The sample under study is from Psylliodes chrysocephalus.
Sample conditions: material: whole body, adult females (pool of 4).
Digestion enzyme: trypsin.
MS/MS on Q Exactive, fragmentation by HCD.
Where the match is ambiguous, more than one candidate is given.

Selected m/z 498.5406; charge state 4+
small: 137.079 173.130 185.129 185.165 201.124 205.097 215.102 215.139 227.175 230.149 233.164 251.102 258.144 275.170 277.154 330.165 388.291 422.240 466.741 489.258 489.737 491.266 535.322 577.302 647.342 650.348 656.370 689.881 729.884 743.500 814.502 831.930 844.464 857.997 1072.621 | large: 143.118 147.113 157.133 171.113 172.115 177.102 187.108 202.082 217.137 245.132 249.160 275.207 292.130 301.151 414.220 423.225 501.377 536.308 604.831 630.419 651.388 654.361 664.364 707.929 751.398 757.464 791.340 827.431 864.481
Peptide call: YLSNVITKEEALELLKK
Probability: 0.99
Alternatives: n/a
PTMs: none
Monoisotopic mass: 1990.1350 Da
Precursor error: -0.9 ppm
Bond coverage: 11 of 16
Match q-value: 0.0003
Protein match: Mitochondrial enolase superfamily member 1 (PSYICH_LOCUS1405, A0A9P0G2T3)
Annotated peaks:
147.113  y1+
249.160  a2+
275.207  y2+
277.154  b2+
301.151  internal SNV
388.291  y3+
501.377  y4+
577.302  b5+
630.419  y5+
651.388  y11++
707.929  y12++
743.500  y6+
757.464  y13++
857.997  y15++
1072.621  y9+